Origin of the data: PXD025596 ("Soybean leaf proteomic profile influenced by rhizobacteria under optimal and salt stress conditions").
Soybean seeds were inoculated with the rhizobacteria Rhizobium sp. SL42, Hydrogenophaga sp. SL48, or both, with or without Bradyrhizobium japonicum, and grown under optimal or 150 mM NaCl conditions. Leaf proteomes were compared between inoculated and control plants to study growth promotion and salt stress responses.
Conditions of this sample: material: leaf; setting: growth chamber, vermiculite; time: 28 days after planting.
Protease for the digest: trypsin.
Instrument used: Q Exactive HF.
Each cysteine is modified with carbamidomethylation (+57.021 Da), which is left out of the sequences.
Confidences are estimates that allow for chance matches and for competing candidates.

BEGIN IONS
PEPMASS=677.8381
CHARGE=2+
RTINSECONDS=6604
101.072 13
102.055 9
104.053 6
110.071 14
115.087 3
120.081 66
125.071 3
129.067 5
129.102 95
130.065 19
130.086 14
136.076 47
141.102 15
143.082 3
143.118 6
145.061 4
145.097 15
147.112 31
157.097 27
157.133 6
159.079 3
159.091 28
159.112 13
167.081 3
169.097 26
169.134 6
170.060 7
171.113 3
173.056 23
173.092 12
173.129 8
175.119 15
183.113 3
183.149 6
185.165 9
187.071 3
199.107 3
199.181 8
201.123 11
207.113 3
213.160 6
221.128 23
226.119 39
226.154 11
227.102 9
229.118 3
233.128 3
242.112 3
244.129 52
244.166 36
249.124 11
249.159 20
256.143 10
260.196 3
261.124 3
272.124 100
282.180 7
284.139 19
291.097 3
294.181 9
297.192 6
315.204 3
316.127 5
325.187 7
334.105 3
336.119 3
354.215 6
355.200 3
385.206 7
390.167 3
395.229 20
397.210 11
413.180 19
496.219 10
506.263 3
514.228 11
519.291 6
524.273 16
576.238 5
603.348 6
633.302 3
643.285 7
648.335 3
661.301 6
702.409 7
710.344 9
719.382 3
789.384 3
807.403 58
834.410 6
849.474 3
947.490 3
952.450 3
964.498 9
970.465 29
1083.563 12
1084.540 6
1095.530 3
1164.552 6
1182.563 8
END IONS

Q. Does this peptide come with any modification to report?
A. No.

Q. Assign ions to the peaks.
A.
| m/z | ion |
|---|---|
| 272.124 | b3 |
| 129.102 | y1-H2O |
| 120.081 | F immonium |
| 807.403 | y6 |
| 244.129 | a3 |
| 136.076 | Y immonium |
| 147.112 | y1 |
| 970.465 | y7 |
| 159.091 | W immonium |
| 221.128 | TF-CO internal |
| 173.056 | b2 |
| 395.229 | y3 |
| 413.180 | PWE internal |
| 284.139 | PW internal |
| 524.273 | y4 |
| 130.086 | y1-NH3 |
| 514.228 | PWET internal |
| 249.124 | TF internal |
| 256.143 | PW-CO internal |
| 294.181 | y2 |
| 102.055 | E immonium |
| 185.165 | VI-CO internal |
| 710.344 | y5 |
| 385.206 | b4 |
| 661.301 | PWETF internal |
| 213.160 | VI internal |
| 316.127 | WE internal |
| 145.061 | a2 |
| 506.263 | y4-H2O |
| 952.450 | y7-H2O |
| 261.124 | YP internal |
| 233.128 | YP-CO internal |

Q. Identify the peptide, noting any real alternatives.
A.
1. DGVIYPWETFK (almost certain, 99%)
Likely also present: GVSVPALDKDTLWEFQPK (3+), giving b2 157.097, y2 244.166, y4 519.291, y5 648.335, y6 834.410, b11 1083.563